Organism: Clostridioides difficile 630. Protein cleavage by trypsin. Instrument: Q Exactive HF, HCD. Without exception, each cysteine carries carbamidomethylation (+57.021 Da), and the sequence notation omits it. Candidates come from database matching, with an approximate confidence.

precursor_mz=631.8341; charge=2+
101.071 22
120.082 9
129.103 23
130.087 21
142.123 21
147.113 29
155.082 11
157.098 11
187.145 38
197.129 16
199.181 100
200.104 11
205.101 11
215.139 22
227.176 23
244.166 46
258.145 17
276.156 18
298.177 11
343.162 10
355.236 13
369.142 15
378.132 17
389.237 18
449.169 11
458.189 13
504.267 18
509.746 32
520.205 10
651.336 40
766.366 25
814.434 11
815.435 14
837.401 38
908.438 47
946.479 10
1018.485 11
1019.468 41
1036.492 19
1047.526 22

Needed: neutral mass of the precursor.
1261.654 Da, i.e. (m/z − 1.00728) × 2.

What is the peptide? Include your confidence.
LIQAADFDIEK
Posterior probability: 0.99
Other candidates: -

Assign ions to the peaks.
y1	147.113
y2	276.156
y3	389.237
y4	504.267
y5	651.336
y6	766.366
y7	837.401
y8	908.438
y9	1036.492
b2	227.176
b3	355.236
y1-H2O	129.103
y1-NH3	130.087
y2-H2O	258.145
y9-H2O	1018.485
y9-NH3	1019.468
y9-H2O(2+)	509.746
a2	199.181
internal-QA	200.104
internal-DFD	378.132
internal-ADFD	449.169
immonium Q	101.071
immonium F	120.082

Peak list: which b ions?
b2 and b3.

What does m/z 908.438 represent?
m/z 908.438: y8, the last 8 residues (AADFDIEK), charge 1+.